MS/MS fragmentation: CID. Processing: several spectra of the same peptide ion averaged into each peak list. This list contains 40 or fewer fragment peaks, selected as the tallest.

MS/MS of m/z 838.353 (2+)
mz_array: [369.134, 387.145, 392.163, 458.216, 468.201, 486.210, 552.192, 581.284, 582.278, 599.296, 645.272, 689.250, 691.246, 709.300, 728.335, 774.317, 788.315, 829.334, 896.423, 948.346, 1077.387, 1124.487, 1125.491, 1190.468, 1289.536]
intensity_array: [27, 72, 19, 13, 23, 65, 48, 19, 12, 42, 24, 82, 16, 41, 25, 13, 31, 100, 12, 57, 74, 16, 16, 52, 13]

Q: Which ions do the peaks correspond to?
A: 392.16 y3, 552.19 y4, 689.25 y5, 788.32 y6, 948.35 y7, 1077.39 y8, 1190.47 y9, 1289.54 y10, 645.27 y10^2+, 709.30 y11^2+, 387.15 b3, 486.21 b4, 599.30 b5, 728.34 b6, 1124.49 b9, 369.13 b3-H2O, 468.20 b4-H2O, 581.28 b5-H2O, 458.22 a4, 829.33 parent-H2O^2+, 582.28 b5-H2O iso1, 1125.49 b9 iso1

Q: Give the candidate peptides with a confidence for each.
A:
  EEQVIEC[+57.0215]VHC[+57.0215]GC[+57.0215]R (secure)

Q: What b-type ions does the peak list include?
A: b3, b4, b5, b6 and b9.